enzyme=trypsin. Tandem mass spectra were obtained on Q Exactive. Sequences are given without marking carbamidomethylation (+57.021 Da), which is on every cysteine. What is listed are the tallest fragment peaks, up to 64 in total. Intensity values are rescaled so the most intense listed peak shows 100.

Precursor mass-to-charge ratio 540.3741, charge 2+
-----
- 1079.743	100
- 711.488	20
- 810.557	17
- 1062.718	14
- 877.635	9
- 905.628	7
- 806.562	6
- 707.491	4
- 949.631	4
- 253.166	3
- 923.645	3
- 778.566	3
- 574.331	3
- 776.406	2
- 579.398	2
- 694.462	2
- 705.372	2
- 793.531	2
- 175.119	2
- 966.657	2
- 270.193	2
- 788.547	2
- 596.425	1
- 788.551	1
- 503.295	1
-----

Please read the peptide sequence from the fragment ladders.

Charge 2+ and m/z 540.3741 put the neutral mass of the precursor at 1078.734 Da.

y fragments, read from the C-terminus, starting with one water and one proton (19.018):
y1 175.119: +156.101 = R
y? 711.488: +536.369 = a stretch of undetermined residues
y? 810.557: +99.069 = V
y? 966.657: +156.100 = R
The whole peptide (MH+) lies 113.08 above the last y ion, matching L/I

b series, read from the N-terminus, beginning at a proton (1.007):
b2 270.193: +269.186 = a mass that would fit L/I + R
b? 579.398: +309.205 = a stretch of undetermined residues
b? 707.491: +128.093 = K
b? 806.562: +99.071 = V
b? 905.628: +99.066 = V
Between the last b ion and the whole peptide (MH+ - H2O): 156.10 = R

b 579.398 plus y 711.488 differs from the neutral mass plus two protons by 210.14 = a mass that would fit L/I + P

Result: LRV<gap 210.14>KVVR, incomplete where a mass is shown. L is written for L/I.

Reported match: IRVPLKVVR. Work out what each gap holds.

Gap 210.14 -> PL (210.137)
Whole peptide: calculated 1078.734 Da, measured 1078.734.

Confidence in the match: 0.99
Marked peaks: 175.119 y1, 253.166 b2-NH3, 270.193 b2, 579.398 b5, 694.462 y6-NH3, 707.491 b6, 711.488 y6, 778.566 a7, 788.551 b7-H2O, 793.531 y7-NH3, 806.562 b7, 810.557 y7, 877.635 a8, 905.628 b8, 949.631 y8-NH3, 966.657 y8, 1079.743 parent